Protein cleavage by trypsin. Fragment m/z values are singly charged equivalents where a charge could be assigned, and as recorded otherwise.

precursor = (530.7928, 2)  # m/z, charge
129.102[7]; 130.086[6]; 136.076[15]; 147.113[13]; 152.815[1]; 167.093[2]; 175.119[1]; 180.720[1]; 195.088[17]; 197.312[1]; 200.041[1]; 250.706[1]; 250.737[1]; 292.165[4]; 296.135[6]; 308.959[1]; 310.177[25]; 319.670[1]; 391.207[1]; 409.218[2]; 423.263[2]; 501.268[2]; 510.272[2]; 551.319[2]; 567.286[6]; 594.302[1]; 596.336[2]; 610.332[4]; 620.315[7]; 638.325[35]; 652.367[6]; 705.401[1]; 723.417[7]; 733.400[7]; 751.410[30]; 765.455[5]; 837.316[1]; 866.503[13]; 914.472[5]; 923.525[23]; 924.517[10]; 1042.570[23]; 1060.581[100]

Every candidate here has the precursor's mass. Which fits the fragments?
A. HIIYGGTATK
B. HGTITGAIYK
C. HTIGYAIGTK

B, which is HGTITGAIYK. The counts of b and y ions that match are 3 for A, 17 for B and 5 for C.

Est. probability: 99%
Assigned peaks:
  147.11 y1
  310.18 y2
  423.26 y3
  551.32 y5
  652.37 y6
  765.46 y7
  866.50 y8
  923.53 y9
  195.09 b2
  296.14 b3
  409.22 b4
  510.27 b5
  567.29 b6
  638.33 b7
  319.67 b7 2+
  751.41 b8
  914.47 b9
  129.10 y1-H2O
  130.09 y1-NH3
  292.17 y2-H2O
  391.21 b4-H2O
  620.32 b7-H2O
  733.40 b8-H2O
  167.09 a2
  610.33 a7
  723.42 a8
  1060.58 prec
  136.08 immonium Y